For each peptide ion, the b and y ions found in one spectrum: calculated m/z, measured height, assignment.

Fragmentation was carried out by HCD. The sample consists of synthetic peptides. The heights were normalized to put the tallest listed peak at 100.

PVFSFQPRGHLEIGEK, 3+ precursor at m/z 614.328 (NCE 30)
147.1128	7 <y1>
197.1284	28 <b2>
276.1554	2 <y2>
333.1768	14 <y3>
344.1969	3 <b3>
431.2289	2 <b4>
446.2609	11 <y4>
568.3146	5 <y10++>
575.3035	5 <y5>
632.3439	2 <y11++>
688.3876	2 <y6>
698.3621	2 <b12++>
705.8781	8 <y12++>
749.3940	23 <y13++>
822.9283	100 <y14++>
872.4625	28 <y15++>
1135.6218	6 <y10>

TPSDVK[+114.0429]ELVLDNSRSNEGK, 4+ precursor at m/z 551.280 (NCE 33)
147.1128	10 <y1>
199.1077	13 <b2>
204.1343	21 <y2>
286.1397	2 <b3>
333.1768	2 <y3>
371.6901	5 <b6++>
401.1667	15 <b4>
436.2114	4 <b7++>
446.2176	17 <y8++>
447.2198	2 <y4>
500.2351	18 <b5>
503.7310	31 <y9++>
534.2518	4 <y5>
542.2877	2 <b9++>
560.2731	100 <y10++>
568.2955	5 <y14+++>
601.3183	6 <y15+++>
609.8073	87 <y11++>
666.3493	34 <y12++>
690.3529	3 <y6>
701.0222	8 <y18+++>
730.8706	33 <y13++>
742.3730	5 <b6>
777.3849	4 <y7>
851.9396	5 <y14++>
871.4156	8 <b7>
891.4279	11 <y8>
984.4996	4 <b8>
1006.4548	19 <y9>
1119.5389	14 <y10>
1218.6073	3 <y11>

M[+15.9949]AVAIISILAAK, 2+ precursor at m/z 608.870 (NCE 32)
147.1128	6 <y1>
218.1499	7 <y2>
219.0798	63 <b2>
289.1870	11 <y3>
318.1482	87 <b3>
389.1853	22 <b4>
402.2711	12 <y4>
502.2694	6 <b5>
515.3552	5 <y5>
602.3872	22 <y6>
615.3535	1 <b6>
702.3855	1 <b7>
715.4713	47 <y7>
828.5553	38 <y8>
899.5924	100 <y9>
998.6608	40 <y10>
1069.6980	7 <y11>

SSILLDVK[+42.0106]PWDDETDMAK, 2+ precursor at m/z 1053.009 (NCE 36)
147.1128	5 <y1>
175.0713	5 <b2>
218.1499	6 <y2>
288.1554	65 <b3>
349.1904	17 <y3>
401.2395	26 <b4>
464.2173	14 <y4>
514.3235	6 <b5>
565.2650	16 <y5>
629.3505	4 <b6>
694.3076	18 <y6>
728.4189	3 <b7>
809.3345	18 <y7>
924.3615	15 <y8>
1110.4408	6 <y9>
1207.4935	100 <y10>
1377.5991	19 <y11>

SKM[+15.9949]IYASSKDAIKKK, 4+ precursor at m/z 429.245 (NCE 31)
147.1128	30 <y1>
216.1343	30 <b2>
275.2078	18 <y2>
294.2156	11 <y5++>
320.1622	2 <b5++>
335.5415	5 <y9+++>
359.2205	5 <y10+++>
363.1697	16 <b3>
403.3027	14 <y3>
413.5750	5 <y11+++>
415.7766	11 <y7++>
459.2926	23 <y8++>
476.2537	52 <b4>
500.2814	5 <y13+++>
502.8086	77 <y9++>
516.3868	5 <y4>
523.2886	5 <b14+++>
538.3271	100 <y10++>
564.2737	5 <b10++>
587.4239	9 <y5>
599.7922	2 <b11++>
619.8588	27 <y11++>
639.3171	9 <b5>
702.4509	18 <y6>
830.5458	2 <y7>
917.5778	5 <y8>

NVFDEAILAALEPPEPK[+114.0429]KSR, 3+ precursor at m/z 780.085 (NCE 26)
214.1186	28 <b2>
361.1870	7 <b3>
476.2140	3 <b4>
526.7960	34 <y8++>
591.3173	7 <y9++>
605.2566	3 <b5>
647.8593	8 <y10++>
676.2937	8 <b6>
683.3779	19 <y11++>
718.8964	32 <y12++>
729.4366	3 <y5>
775.4385	42 <y13++>
789.3777	8 <b7>
831.9805	22 <y14++>
867.4991	18 <y15++>
902.4618	3 <b8>
932.0204	11 <y16++>
955.5320	3 <y7>
973.4989	3 <b9>
989.5338	31 <y17++>
1044.5360	2 <b10>
1052.5847	27 <y8>
1063.0680	100 <y18++>
1112.6023	1 <y19++>
1181.6273	4 <y9>
1294.7114	3 <y10>
1365.7485	1 <y11>

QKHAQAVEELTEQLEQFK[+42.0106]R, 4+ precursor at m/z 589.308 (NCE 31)
175.1190	28 <y1>
310.6794	8 <y4++>
345.2245	16 <y2>
382.2141	3 <b7++>
431.7427	3 <y6++>
446.7354	4 <b8++>
492.2929	43 <y3>
511.2567	34 <b9++>
567.7988	30 <b10++>
618.3226	26 <b11++>
620.3515	88 <y4>
682.8439	26 <b12++>
746.8732	30 <b13++>
749.3940	100 <y5>
763.4210	4 <b7>
803.4152	9 <b14++>
862.4781	48 <y6>
990.5367	12 <y7>
1021.5061	9 <b9>

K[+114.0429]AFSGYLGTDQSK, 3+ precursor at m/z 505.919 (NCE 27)
147.1128	2 <y1>
234.1448	3 <y2>
289.6426	2 <y5++>
314.1823	2 <b2>
318.1534	2 <y6++>
362.2034	4 <y3>
374.6954	8 <y7++>
441.2294	2 <b7++>
461.2507	2 <b3>
477.2303	9 <y4>
548.2827	2 <b4>
578.2780	15 <y5>
605.3042	30 <b5>
635.2995	100 <y6>
637.3066	2 <y12++>
748.3835	16 <y7>
768.3675	84 <b6>
881.4516	4 <b7>
938.4730	1 <b8>

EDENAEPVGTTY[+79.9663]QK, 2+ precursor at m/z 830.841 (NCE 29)
245.0768	4 <b2>
374.1194	1 <b3>
487.2231	4 <y8++>
488.1623	1 <b4>
518.2010	4 <y3>
559.1995	14 <b5>
619.2487	6 <y4>
688.2421	8 <b6>
720.2964	4 <y5>
777.3179	22 <y6>
876.3863	5 <y7>
884.3632	1 <b8>
973.4390	100 <y8>
1102.4817	9 <y9>
1173.5188	8 <y10>
1287.5616	4 <y11>